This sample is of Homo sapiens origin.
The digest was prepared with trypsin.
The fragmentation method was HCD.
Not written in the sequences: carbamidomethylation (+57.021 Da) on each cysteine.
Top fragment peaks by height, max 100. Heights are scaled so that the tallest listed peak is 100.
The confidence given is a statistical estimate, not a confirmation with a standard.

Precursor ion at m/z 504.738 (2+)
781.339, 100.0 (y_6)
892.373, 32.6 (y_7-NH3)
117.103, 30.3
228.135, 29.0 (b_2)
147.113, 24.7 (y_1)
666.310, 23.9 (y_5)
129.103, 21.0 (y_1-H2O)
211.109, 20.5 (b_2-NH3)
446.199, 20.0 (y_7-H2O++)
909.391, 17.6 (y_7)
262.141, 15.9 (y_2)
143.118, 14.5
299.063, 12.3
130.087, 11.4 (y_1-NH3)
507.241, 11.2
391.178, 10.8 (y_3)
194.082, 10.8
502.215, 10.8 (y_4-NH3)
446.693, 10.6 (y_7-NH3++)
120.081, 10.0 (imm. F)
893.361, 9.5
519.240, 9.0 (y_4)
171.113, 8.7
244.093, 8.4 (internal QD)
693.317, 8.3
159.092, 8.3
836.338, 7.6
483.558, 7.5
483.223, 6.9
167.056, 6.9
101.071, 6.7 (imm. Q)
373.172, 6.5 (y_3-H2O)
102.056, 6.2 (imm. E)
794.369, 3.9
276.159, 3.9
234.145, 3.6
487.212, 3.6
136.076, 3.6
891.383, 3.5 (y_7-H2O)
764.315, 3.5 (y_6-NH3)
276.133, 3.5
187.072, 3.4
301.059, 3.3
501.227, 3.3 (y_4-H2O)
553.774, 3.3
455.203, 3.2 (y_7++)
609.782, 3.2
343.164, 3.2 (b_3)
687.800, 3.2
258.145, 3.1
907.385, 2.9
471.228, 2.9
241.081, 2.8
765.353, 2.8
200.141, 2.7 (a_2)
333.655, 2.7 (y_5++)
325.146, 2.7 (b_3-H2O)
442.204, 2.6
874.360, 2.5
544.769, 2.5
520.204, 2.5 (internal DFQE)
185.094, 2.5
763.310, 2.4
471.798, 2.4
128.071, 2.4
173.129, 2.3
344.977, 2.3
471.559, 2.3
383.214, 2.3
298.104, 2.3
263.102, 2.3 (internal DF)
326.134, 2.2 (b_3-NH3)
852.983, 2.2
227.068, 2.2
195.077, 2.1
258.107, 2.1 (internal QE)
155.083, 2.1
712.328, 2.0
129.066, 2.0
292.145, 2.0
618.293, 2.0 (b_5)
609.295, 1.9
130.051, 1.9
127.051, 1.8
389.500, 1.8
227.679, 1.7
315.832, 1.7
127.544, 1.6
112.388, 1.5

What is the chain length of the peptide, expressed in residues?
Residue count: 8.

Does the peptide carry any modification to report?
Modifications to report: none.

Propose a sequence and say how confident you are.
VQDFQEDK
Probability correct: 0.99

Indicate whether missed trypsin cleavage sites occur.
No.

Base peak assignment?
That peak, m/z 781.339, is y_6: the last 6 residues (DFQEDK), charge 1+.